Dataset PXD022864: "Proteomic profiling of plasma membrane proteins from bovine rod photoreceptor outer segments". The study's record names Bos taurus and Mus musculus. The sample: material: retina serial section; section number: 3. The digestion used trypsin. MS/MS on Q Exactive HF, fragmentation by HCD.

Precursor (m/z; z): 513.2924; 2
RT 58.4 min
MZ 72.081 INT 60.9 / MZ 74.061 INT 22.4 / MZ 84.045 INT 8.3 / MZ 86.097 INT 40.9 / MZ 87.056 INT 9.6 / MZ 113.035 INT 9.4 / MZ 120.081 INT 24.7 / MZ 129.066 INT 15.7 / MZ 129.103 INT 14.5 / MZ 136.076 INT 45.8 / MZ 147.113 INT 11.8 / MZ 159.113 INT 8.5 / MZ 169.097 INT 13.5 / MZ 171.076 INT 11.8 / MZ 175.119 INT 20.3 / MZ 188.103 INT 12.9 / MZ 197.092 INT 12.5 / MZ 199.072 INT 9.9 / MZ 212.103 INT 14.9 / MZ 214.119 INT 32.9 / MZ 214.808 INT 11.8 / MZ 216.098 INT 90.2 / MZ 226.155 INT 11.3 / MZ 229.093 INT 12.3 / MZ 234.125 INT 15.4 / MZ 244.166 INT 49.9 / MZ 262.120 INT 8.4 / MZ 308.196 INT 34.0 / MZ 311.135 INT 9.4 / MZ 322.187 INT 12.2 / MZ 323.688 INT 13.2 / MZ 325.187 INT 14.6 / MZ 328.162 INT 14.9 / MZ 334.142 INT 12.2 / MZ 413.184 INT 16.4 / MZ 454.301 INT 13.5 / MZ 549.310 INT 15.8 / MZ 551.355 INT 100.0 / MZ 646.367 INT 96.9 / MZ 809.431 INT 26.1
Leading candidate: VNNFPPLPK
Confidence in the match: 99%
Modified residues: none
Elemental formula: C49H76N12O12
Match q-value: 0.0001
Measured neutral mass: 1024.570 Da
Stretches of unproven order: V1-N2, P6-L7
Fragment assignments: 72.08 -> imm V | 86.10 -> imm L/I | 87.06 -> imm N | 120.08 -> imm F | 129.10 -> y1-H2O+ | 147.11 -> y1+ | 197.09 -> b2-NH3+ | 214.12 -> b2+ | 226.16 -> y2-H2O+ | 244.17 -> y2+ | 308.20 -> int(PPL) | 311.14 -> b3-NH3+ | 328.16 -> b3+ | 454.30 -> y4+ | 551.36 -> y5+